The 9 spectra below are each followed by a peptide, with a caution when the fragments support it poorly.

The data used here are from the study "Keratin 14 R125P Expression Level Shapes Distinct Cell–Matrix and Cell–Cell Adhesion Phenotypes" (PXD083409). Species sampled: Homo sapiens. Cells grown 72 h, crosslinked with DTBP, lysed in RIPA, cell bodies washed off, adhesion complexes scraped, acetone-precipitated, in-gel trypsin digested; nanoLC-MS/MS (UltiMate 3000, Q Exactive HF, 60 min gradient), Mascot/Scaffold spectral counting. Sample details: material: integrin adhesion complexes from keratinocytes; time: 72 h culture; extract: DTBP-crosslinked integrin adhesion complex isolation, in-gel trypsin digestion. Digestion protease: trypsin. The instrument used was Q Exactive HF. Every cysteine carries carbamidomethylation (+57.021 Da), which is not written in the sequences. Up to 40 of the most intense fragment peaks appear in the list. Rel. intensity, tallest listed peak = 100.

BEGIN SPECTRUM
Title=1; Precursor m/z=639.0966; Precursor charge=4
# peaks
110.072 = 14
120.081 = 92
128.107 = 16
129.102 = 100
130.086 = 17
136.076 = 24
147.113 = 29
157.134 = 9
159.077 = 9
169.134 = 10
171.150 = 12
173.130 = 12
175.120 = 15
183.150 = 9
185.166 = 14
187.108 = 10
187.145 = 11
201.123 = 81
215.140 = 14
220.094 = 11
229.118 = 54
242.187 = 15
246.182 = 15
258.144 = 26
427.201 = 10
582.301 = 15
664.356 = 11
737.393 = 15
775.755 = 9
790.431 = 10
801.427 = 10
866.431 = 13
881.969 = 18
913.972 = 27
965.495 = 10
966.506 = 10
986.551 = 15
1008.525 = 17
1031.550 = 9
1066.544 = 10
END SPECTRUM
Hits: {"VETGVLKP(ox)GMVVTFAPVNVTTEVK, carrying a sodium ion in place of a proton (+21.982 Da) at an undetermined site": 0.20, "VETGVLKPGM(ox)VVTFAPVNVTTEVK, carrying a sodium ion in place of a proton (+21.982 Da) at an undetermined site": 0.20}
These differ only in where the modification sits.
Fragment matches for the leading candidate: 147.113 is y1, 246.182 is y2, 1008.525 is y9, 913.972 is y17²⁺, 775.755 is y22³⁺, 229.118 is b2, 129.102 is y1-H2O, 130.086 is y1-NH3, 201.123 is a2, 159.077 is internal TG, 242.187 is internal LK, 258.144 is internal TGV, 120.081 is imm. F

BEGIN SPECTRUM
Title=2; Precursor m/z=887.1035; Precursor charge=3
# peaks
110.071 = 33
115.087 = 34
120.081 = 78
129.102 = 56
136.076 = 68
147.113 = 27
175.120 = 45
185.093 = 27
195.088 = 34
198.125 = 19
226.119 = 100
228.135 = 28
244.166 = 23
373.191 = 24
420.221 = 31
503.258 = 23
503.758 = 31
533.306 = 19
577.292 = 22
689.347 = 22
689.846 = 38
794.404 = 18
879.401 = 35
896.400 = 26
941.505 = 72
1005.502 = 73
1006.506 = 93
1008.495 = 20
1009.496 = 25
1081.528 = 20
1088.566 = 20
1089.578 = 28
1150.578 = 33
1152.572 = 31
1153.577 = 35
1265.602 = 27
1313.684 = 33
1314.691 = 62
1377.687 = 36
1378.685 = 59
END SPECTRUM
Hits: {"GHNGW(ox)VTQIATTPQFPDM(ox)ILSASR": 0.35}
Fragment matches: 175.120 is y1, 420.221 is y4, 533.306 is y5, 1005.502 is y9, 503.258 is y9²⁺, 1152.572 is y10, 1377.687 is y12, 689.347 is y12²⁺, 195.088 is b2, 896.400 is b8, 1009.496 is b9, 941.505 is y9-CH4SO, 1313.684 is y12-CH4SO, 1265.602 is b12-NH3, 373.191 is internal PQF, 110.071 is imm. H, 120.081 is imm. F, 1153.577 is y10 13C, 1378.685 is y12 13C

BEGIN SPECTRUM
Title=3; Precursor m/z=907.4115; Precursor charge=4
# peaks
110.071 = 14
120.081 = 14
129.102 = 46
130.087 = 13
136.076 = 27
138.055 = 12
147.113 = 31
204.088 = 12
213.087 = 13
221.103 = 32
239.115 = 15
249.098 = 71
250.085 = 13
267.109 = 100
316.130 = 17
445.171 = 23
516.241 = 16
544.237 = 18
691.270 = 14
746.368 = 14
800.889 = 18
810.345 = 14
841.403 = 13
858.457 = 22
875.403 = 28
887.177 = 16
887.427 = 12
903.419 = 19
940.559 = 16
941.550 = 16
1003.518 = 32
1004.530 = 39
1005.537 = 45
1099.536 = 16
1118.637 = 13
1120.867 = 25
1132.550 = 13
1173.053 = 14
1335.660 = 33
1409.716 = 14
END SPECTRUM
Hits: {"EHPW(diox)EVM(ox)PDLYFYRDPEEIEKEEQAAAEK": 0.35}
Fragment matches: 147.113 is y1, 746.368 is y7, 1132.550 is y10, 800.889 is y14²⁺, 1173.053 is y19²⁺, 267.109 is b2, 810.345 is b6, 129.102 is y1-H2O, 130.087 is y1-NH3, 249.098 is b2-H2O, 239.115 is a2, 213.087 is internal PD, 316.130 is internal PW(diox), 445.171 is internal PW(diox)E, 544.237 is internal PW(diox)EV, 110.071 is imm. H, 120.081 is imm. F, 136.076 is imm. Y

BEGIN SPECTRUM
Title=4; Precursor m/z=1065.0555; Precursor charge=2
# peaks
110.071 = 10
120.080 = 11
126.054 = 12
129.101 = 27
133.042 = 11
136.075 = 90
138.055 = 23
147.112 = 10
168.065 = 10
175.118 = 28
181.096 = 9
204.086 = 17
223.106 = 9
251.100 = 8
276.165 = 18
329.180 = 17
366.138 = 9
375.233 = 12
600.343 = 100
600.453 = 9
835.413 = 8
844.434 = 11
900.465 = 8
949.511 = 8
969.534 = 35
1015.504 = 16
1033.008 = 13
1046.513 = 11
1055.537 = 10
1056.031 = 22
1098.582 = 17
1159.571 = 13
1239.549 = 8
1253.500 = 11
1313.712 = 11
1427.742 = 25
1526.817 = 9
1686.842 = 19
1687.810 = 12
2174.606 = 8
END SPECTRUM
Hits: {"VTGAICVNSKEPEVLLENR at M+1": 0.90}
Monoisotopic mass: 2127.0994 Da | Matched intensity: 33% | Cleavages seen: 8 of 18 | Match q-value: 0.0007
Fragment matches: 175.118 is y1, 969.534 is y8, 1098.582 is y9, 1313.712 is y11, 1427.742 is y12, 1526.817 is y13, 1686.842 is y14, 900.465 is y15²⁺, 329.180 is b4, 1159.571 is b11, 835.413 is y14-NH3²⁺, 1055.537 is parent-H2O²⁺, 1056.031 is parent-NH3²⁺, 133.042 is imm. C(cam)

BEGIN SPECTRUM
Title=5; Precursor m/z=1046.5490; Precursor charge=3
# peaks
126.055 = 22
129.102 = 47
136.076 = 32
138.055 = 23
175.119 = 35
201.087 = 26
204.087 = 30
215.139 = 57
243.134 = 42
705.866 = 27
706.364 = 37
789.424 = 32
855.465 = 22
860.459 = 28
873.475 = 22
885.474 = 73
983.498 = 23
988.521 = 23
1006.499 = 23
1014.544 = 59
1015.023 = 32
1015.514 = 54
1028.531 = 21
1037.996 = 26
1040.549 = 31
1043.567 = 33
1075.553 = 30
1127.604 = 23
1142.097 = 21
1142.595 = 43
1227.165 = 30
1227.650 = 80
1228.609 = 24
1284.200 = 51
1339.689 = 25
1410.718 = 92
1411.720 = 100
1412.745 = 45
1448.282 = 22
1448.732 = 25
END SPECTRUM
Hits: {"ELAEQLGLSTGEKEKLPGELEPVQATQN(deam)K": 0.35, "ELAEQLGLSTGEKEKLPGELEPVQ(deam)ATQNK": 0.05, "ELAEQLGLSTGEKEKLPGELEPVQATQ(deam)NK": 0.05}
These differ only in where the modification sits.
Fragment matches for the leading candidate: 789.424 is y7, 1015.514 is y9, 1411.720 is y13, 706.364 is y13²⁺, 1142.595 is y21²⁺, 1227.650 is y23²⁺, 1284.200 is y24²⁺, 1412.745 is y26²⁺, 243.134 is b2, 1228.609 is b12, 129.102 is y1-H2O, 1339.689 is b13-NH3, 855.465 is b16-NH3²⁺, 215.139 is a2, 1040.549 is parent-H2O³⁺, 201.087 is internal AE

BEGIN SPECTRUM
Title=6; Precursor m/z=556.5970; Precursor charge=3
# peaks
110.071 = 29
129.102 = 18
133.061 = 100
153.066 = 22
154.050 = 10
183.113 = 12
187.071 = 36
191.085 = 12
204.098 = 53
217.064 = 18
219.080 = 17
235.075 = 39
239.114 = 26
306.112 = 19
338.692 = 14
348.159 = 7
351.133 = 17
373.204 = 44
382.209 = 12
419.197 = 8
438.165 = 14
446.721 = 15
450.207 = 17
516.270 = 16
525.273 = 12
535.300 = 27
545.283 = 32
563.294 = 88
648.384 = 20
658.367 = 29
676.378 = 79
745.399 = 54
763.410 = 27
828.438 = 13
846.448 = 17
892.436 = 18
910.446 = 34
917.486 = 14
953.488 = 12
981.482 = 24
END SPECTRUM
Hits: {"HTGPGILSM(ox)ANAGPNTN": 0.99}
Monoisotopic mass: 1666.7733 Da | Matched intensity: 79% | Cleavages seen: 8 of 16 | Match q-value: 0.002
Fragment matches: 133.061 is y1, 239.114 is b2, 450.207 is b5, 563.294 is b6, 676.378 is b7, 338.692 is b7²⁺, 763.410 is b8, 382.209 is b8²⁺, 910.446 is b9, 981.482 is b10, 545.283 is b6-H2O, 658.367 is b7-H2O, 745.399 is b8-H2O, 373.204 is b8-H2O²⁺, 846.448 is b9-CH4SO, 892.436 is b9-H2O, 446.721 is b9-H2O²⁺, 917.486 is b10-CH4SO, 535.300 is a6, 648.384 is a7, 953.488 is a10, 191.085 is internal M(ox)A-CO, 217.064 is internal SM(ox)-H2O, 219.080 is internal M(ox)A, 235.075 is internal SM(ox), 306.112 is internal SM(ox)A, 348.159 is internal LSM(ox), 419.197 is internal LSM(ox)A, 110.071 is imm. H

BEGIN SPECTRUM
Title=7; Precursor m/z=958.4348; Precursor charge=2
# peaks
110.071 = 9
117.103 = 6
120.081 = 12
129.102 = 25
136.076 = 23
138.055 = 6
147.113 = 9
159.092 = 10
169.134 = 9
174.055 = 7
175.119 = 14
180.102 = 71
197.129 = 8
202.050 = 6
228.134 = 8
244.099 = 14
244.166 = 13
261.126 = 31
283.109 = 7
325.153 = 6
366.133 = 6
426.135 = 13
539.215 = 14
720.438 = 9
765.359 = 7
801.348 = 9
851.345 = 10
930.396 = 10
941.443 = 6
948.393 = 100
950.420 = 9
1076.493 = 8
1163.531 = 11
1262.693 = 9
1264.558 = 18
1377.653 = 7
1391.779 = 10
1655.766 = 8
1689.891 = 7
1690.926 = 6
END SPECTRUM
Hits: {"IM(ox)YDLTSKPPGTTEW(diox)E": 0.90}
Monoisotopic mass: 1914.8557 Da | Matched intensity: 49% | Cleavages seen: 8 of 15 | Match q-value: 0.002
Fragment matches: 366.133 is y2, 851.345 is y7, 948.393 is y8, 1076.493 is y9, 1163.531 is y10, 1264.558 is y11, 1377.653 is y12, 1655.766 is y14, 261.126 is b2, 539.215 is b4, 930.396 is y8-H2O, 197.129 is b2-CH4SO, 426.135 is internal M(ox)YD, 136.076 is imm. Y, 159.092 is imm. W

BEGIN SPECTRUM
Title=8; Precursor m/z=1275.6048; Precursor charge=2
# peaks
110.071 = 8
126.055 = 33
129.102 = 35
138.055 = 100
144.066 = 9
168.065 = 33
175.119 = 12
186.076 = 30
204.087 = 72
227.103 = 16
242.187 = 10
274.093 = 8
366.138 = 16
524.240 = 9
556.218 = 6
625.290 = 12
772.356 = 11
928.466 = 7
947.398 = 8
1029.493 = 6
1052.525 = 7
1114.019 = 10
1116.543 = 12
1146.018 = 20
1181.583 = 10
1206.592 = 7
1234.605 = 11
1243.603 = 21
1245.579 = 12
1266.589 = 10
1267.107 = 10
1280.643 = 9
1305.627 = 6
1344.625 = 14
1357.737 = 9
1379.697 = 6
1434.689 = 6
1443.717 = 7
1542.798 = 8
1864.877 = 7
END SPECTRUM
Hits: {"IKW(ox)GDAGAEYVVESTGVFTTM(ox)EK": 0.30}
Fragment matches: 524.240 is y4, 625.290 is y5, 772.356 is y6, 1029.493 is y9, 1116.543 is y10, 1245.579 is y11, 1344.625 is y12, 1443.717 is y13, 242.187 is b2, 1206.592 is b11, 1305.627 is b12, 1434.689 is b13, 129.102 is y1-H2O, 1052.525 is y10-CH4SO, 1280.643 is y12-CH4SO, 1146.018 is y21-H2O²⁺, 1266.589 is parent-H2O²⁺, 1267.107 is parent-NH3²⁺

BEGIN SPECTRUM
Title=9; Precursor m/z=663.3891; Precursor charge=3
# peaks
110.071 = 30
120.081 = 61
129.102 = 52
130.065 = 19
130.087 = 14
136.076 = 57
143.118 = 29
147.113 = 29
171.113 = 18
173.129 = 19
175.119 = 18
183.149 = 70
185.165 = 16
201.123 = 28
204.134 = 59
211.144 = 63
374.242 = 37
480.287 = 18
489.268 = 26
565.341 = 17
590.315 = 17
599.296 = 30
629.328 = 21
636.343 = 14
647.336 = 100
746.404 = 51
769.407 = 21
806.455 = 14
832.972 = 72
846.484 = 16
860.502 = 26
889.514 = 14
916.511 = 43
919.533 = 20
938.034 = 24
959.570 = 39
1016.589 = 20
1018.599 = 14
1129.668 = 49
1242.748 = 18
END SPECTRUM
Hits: {"LPIPRPGEVLGLVGTN(deam)GIGK": 0.99}
Monoisotopic mass: 1987.1466 Da | Matched intensity: 71% | Cleavages seen: 14 of 19 | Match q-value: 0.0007
Fragment matches: 147.113 is y1, 204.134 is y2, 374.242 is y4, 489.268 is y5, 590.315 is y6, 647.336 is y7, 746.404 is y8, 916.511 is y10, 832.972 is y17²⁺, 889.514 is y18²⁺, 938.034 is y19²⁺, 211.144 is b2, 860.502 is b8, 959.570 is b9, 480.287 is b9²⁺, 1129.668 is b11, 565.341 is b11²⁺, 1242.748 is b12, 129.102 is y1-H2O, 130.087 is y1-NH3, 629.328 is y7-H2O, 183.149 is a2, 143.118 is internal LG-CO, 171.113 is internal LG, 636.343 is internal PRPGEV